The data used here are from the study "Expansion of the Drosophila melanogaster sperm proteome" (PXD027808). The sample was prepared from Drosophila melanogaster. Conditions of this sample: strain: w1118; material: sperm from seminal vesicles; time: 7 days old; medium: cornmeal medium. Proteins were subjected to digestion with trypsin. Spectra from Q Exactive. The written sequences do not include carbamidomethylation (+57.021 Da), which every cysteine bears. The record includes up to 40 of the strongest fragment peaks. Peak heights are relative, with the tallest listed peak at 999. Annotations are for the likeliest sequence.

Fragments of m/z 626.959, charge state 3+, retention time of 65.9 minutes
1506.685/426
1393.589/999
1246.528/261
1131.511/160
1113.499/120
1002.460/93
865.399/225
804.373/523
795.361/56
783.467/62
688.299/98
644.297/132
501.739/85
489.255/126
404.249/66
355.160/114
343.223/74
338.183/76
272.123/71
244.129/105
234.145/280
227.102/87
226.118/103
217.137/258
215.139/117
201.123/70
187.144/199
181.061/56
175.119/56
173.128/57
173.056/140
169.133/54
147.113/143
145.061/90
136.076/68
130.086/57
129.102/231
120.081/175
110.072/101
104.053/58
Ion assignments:
147.113,y(1)
234.145,y(2)
404.249,y(4)
865.399,y(8)
1002.460,y(9)
501.739,y(9)^2
1131.511,y(10)
1246.528,y(11)
1393.589,y(12)
1506.685,y(13)
804.373,y(14)^2
173.056,b(2)
272.123,b(3)
129.102,y(1)-H2O
130.086,y(1)-NH3
1113.499,y(10)-H2O
688.299,y(12)-H2O^2
795.361,y(14)-H2O^2
355.160,b(4)-H2O
145.061,a(2)
244.129,a(3)
173.128,internal VT-CO
187.144,internal TL-CO
201.123,internal VT
215.139,internal TL
104.053,imm. M
110.072,imm. H
120.081,imm. F
Best match: N(+0.98)GVTLFDEHSNEMGISK, 95%
PTMs: deamidation on N1
Chemical formula: C79H123N21O30S
Calculated mass: 1877.8465 Da
Intensity explained: 82%
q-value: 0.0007
Protein match: Sideroflexin-1-3 (Sfxn1-3, Q9VN13)
Observed mass: 1877.855 Da
Residues whose order the peaks leave open: N1-G2, S10-M13, G14-I15